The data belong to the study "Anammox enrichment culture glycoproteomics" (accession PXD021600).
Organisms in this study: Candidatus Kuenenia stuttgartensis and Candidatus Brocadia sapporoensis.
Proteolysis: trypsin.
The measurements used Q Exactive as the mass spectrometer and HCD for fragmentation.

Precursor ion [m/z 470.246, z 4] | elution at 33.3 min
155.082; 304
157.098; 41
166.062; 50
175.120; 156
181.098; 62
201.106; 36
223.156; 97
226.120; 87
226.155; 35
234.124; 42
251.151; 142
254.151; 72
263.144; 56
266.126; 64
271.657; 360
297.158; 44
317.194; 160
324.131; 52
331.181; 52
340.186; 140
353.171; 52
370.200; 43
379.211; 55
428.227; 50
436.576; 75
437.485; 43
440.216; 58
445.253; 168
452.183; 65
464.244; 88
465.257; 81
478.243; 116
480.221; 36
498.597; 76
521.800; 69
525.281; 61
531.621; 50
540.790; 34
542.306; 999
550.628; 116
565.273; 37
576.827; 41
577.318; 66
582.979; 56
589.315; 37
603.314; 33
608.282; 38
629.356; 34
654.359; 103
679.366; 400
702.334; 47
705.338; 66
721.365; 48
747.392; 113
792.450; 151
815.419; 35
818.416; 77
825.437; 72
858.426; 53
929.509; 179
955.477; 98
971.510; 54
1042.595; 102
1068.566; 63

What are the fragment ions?
mz,ion
175.120,y1
317.194,y3
445.253,y4
542.306,y5
271.657,y5²⁺
679.366,y6
340.186,y6²⁺
792.450,y7
929.509,y8
465.257,y8²⁺
1042.595,y9
521.800,y9²⁺
654.359,y11²⁺
436.576,y11³⁺
747.392,y13²⁺
498.597,y13³⁺
531.621,y14³⁺
825.437,y15²⁺
550.628,y15³⁺
582.979,y16³⁺
437.485,y16⁴⁺
428.227,y4-NH3
525.281,y5-NH3
263.144,y5-NH3²⁺
577.318,y10-NH3²⁺
201.106,a2
155.082,internal-PG
157.098,internal-GV
223.156,internal-IH-CO
226.120,internal-PQ
251.151,internal-IH
254.151,internal-PGV
266.126,internal-HQ
297.158,internal-PQA
324.131,internal-GEH
379.211,internal-HQI
440.216,internal-PGVGE

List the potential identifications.
MPGVGEHQIHIHPQAAR, probability 99%